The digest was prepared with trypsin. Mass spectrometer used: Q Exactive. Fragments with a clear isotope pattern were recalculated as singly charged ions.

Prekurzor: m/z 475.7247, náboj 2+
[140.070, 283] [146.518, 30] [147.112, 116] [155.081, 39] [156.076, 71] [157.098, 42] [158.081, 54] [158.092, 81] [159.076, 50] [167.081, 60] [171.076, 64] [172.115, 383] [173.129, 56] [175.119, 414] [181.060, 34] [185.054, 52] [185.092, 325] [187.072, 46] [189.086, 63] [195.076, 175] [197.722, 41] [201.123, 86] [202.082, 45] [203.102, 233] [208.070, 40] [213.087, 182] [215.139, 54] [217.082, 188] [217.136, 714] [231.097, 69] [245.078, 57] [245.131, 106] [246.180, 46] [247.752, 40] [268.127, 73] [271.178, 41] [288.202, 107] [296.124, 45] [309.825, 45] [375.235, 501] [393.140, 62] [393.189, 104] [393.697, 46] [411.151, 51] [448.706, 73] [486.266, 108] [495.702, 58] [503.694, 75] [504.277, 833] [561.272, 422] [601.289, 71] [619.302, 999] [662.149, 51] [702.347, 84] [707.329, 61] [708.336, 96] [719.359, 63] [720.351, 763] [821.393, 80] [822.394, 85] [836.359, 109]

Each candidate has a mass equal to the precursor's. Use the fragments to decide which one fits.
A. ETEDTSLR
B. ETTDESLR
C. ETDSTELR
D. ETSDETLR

Choose B, ETTDESLR.

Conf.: secure
Matched peaks: y1-NH3 158.092; int(SL-CO) 173.129; y1 175.119; int(TD-CO) 189.086; int(SL) 201.123; a2 203.102; b2-H2O 213.087; int(TD) 217.082; b2 231.097; int(DE) 245.078; y2-NH3 271.178; y2 288.202; y3 375.235; y4-H2O 486.266; y4 504.277; y5-H2O 601.289; y5 619.302; y6-H2O 702.347; y6 720.351; y7 821.393